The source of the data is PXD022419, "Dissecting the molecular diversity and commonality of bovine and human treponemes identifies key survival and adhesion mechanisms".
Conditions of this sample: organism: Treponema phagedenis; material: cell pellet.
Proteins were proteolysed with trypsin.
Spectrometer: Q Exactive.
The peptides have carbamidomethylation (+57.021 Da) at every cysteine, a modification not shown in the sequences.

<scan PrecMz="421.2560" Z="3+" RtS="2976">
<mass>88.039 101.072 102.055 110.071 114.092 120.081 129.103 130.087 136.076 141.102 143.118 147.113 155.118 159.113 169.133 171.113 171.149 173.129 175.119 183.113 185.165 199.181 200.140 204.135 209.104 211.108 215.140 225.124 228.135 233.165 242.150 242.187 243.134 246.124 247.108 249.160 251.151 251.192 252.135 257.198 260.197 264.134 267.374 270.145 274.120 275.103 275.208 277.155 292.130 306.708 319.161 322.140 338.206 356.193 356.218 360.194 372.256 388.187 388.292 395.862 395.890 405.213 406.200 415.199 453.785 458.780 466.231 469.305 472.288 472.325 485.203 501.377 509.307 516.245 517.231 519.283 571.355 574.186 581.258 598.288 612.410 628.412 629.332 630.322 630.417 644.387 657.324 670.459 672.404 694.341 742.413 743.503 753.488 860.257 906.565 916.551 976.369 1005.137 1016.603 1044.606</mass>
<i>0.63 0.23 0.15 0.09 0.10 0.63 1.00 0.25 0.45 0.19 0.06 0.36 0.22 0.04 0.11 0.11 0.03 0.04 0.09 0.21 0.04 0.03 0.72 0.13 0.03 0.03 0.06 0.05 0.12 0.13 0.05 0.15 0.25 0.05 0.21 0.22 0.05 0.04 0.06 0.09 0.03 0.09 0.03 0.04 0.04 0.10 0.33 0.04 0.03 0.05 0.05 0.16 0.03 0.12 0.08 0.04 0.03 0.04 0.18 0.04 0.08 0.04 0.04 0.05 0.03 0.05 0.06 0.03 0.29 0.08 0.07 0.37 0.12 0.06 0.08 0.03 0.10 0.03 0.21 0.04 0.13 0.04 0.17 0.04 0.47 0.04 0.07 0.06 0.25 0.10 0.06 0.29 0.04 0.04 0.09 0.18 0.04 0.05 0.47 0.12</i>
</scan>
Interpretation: NIQYLELLKK
Confidence: very high
Modifications: none | Chemical formula: C59H100N14O16 | Error: +1.6 ppm | Share of listed intensity explained: 44% | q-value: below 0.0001 | Order taken from the database: N1-I2
Assignments: 129.103 (y1-H2O) | 200.140 (a2) | 630.417 (y5) | 136.076 (Imm-Y) | 501.377 (y4) | 147.113 (y1) | 275.208 (y2) | 743.503 (y6) | 130.087 (y1-NH3) | 101.072 (Imm-Q) | 388.292 (y3) | 102.055 (Imm-E) | 612.410 (y5-H2O) | 228.135 (b2) | 509.307 (y8-NH3^2) | 356.193 (b3) | 257.198 (y2-H2O) | 906.565 (y7) | 356.218 (LEL internal) | 306.708 (y5-H2O^2) | 251.192 (y4^2) | 388.187 (YLE-H2O internal) | 406.200 (YLE internal) | 405.213 (IQY internal) | 211.108 (b2-NH3) | 469.305 (LELL internal) | 453.785 (y7^2) | 372.256 (y6^2) | 338.206 (LEL-H2O internal) | 519.283 (YLEL internal)
Probable co-eluting peptide: FLDFDGK [z=2] - 204.135 (y2) | 319.161 (y3) | 466.231 (y4) | 581.258 (y5) | 694.341 (y6)